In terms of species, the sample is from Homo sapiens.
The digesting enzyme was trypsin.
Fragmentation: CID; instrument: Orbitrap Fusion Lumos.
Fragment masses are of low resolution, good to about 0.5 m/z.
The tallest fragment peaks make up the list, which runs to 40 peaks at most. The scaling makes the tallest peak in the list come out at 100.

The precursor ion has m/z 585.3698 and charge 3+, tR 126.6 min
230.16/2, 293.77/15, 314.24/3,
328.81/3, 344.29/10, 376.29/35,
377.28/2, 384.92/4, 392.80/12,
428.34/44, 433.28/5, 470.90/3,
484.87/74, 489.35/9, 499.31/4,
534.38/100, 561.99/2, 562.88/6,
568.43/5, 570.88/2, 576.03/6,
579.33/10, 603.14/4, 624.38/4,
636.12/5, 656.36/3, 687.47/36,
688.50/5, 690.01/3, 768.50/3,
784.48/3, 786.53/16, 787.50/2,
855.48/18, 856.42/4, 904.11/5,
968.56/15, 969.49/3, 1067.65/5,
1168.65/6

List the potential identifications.
[TMT6plex]-ANLQQAIVTPLK[TMT6plex] (confidence 99%)

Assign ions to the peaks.
293.77 [y3++], 344.29 [y4++], 376.29 [y1], 377.28 [y1 isotope], 392.80 [b5++], 428.34 [b6++], 484.87 [b7++], 489.35 [y2], 534.38 [b8++], 568.43 [y3-H2O], 576.03 [b9-H2O++], 579.33 [parent-H2O+++], 624.38 [b10-H2O++], 656.36 [b4], 687.47 [y4], 688.50 [y4 isotope], 690.01 [b11++], 768.50 [y5-H2O], 784.48 [b5], 786.53 [y5], 787.50 [y5 isotope], 855.48 [b6], 856.42 [b6 isotope], 968.56 [b7], 969.49 [b7 isotope], 1067.65 [b8], 1168.65 [b9]

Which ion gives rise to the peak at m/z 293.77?
Assignment for m/z 293.77: y3++, i.e. the last 3 residues (PLK), charge 2+.